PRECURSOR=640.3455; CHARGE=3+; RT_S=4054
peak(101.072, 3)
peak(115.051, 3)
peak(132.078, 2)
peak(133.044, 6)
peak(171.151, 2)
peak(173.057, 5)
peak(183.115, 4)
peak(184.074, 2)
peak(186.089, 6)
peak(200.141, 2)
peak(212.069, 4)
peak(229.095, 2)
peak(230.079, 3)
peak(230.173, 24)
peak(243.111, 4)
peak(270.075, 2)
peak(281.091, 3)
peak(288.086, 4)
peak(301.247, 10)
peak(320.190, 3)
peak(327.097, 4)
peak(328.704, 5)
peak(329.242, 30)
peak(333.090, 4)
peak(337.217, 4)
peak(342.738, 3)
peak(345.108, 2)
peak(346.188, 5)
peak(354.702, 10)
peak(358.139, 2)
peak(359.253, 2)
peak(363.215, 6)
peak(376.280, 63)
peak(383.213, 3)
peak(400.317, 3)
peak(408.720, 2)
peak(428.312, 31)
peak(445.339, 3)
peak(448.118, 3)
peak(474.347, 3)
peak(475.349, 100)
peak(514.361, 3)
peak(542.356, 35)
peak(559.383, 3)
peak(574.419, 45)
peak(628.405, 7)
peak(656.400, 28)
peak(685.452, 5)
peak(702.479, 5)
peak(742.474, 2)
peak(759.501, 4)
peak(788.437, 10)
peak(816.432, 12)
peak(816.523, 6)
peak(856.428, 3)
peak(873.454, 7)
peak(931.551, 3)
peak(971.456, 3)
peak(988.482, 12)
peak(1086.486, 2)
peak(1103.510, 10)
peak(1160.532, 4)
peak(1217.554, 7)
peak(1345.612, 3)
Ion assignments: 376.280 [y1 +K[+229.1629]] | 475.349 [y2 +V] | 574.419 [y3 +V] | 702.479 [y4 +Q] | 759.501 [y5 +G] | 816.523 [y6 +G] | 931.551 [y7 +D] | 329.242 [b1 +[+229.1629]-V] | 428.312 [b2 +V] | 542.356 [b3 +N] | 656.400 [b4 +N] | 816.432 [b5 +C[+57.0215]] | 873.454 [b6 +G] | 988.482 [b7 +D] | 1103.510 [b8 +D] | 1160.532 [b9 +G] | 1217.554 [b10 +G] | 1345.612 [b11 +Q] | 359.253 [y1-NH3] | 685.452 [y4-NH3] | 742.474 [y5-NH3] | 856.428 [b6-NH3] | 971.456 [b7-NH3] | 1086.486 [b8-NH3] | 301.247 [a1] | 400.317 [a2] | 514.361 [a3] | 628.405 [a4] | 788.437 [a5] | 115.051 [internal GG] | 173.057 [internal GD] | 186.089 [internal GQ] | 229.095 [internal NN] | 230.079 [internal DGG] | 243.111 [internal GGQ] | 288.086 [internal GDD] | 333.090 [internal C[+57.0215]GD] | 345.108 [internal GDDG] | 358.139 [internal DGGQ] | 448.118 [internal C[+57.0215]GDD] | 101.072 [Imm-Q] | 133.044 [Imm-C(cam)] | 230.173 [intact tag]
First choice: [+229.1629]-VVNNC[+57.0215]GDDGGQVVK[+229.1629]
Assignment confidence: 0.99
Molecular formula: C74[13C]8H137N21[15N]2O27S | Precursor error: +8.5 ppm | Intensity explained: 88% | Source protein: Histidine triad (HIT) protein (Dhaf_4293, B8FUM8) | Position in protein: 84-97 | Protein's organism: Desulfitobacterium hafniense | Observed mass: 1918.015 Da

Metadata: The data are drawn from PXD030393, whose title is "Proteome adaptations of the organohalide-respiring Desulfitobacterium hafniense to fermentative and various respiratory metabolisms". This one is from Desulfitobacterium hafniense DCB-2. Proteins were cut into peptides with trypsin. Spectra were recorded on Orbitrap Fusion Lumos using HCD fragmentation.